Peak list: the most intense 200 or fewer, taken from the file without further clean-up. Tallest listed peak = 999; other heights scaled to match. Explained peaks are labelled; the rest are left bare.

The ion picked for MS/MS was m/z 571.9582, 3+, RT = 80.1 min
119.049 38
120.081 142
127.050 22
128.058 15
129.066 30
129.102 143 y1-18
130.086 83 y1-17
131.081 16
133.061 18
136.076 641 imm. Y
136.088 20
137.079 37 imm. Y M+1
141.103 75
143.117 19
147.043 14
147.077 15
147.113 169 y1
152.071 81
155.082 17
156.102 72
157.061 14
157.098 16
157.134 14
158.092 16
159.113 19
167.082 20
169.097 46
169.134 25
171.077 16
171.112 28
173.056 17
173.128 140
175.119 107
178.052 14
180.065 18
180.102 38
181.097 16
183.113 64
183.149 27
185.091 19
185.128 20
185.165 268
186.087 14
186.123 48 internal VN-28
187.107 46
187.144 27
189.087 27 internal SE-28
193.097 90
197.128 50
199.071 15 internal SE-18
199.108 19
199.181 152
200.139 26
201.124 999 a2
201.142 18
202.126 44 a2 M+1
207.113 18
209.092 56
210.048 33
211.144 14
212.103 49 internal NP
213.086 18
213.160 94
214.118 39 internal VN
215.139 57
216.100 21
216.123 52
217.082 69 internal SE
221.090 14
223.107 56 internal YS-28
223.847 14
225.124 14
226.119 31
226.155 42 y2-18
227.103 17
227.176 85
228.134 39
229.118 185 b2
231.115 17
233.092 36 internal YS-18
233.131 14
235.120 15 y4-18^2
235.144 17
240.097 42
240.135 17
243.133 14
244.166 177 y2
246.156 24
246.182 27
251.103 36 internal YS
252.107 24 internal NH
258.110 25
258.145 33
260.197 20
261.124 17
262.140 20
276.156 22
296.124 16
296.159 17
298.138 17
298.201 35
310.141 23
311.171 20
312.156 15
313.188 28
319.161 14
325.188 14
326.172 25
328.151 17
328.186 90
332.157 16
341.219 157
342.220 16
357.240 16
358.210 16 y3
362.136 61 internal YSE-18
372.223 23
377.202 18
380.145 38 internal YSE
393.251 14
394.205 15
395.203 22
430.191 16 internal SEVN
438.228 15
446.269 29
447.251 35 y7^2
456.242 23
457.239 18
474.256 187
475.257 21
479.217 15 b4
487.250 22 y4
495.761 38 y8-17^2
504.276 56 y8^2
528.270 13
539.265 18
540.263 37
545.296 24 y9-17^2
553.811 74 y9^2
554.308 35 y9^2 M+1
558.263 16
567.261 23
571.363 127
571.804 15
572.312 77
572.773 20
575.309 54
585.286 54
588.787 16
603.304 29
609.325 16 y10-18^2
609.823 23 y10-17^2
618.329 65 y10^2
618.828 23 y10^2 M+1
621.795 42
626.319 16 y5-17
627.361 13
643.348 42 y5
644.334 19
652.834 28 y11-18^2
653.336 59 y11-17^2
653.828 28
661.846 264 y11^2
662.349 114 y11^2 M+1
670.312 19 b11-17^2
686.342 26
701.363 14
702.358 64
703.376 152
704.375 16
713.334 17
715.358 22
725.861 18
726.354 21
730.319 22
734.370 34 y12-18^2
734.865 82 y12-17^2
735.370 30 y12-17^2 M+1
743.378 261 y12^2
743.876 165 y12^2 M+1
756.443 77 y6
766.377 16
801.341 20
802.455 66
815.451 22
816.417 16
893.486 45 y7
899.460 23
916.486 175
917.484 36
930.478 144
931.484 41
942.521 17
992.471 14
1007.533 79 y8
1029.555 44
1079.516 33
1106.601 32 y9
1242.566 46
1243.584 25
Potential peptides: {"DIYSEVNHIRENPK": 0.99}
Mods: none; Chemical formula: C74H116N22O25; Calculated monoisotopic mass: 1712.8482 Da; Precursor error: +2.7 ppm; Explained intensity: 47%; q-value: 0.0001; Protein match: Nematode cuticle collagen N-terminal domain-containing protein (col-95, Q86MP1); Residues: 59-72; Protein's organism: Caenorhabditis elegans
Probable co-eluting peptide: ILNVQEVTAR/2 at m/z 571.83, with y1 175.12, b2 227.18, y2 246.16, b3 341.22, y4 446.27, y6 703.38, y8 916.49

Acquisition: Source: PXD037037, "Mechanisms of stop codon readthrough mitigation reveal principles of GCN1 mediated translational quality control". Organisms in this study: Caenorhabditis elegans and Homo sapiens. Digest: trypsin. Acquired on Q Exactive HF with HCD.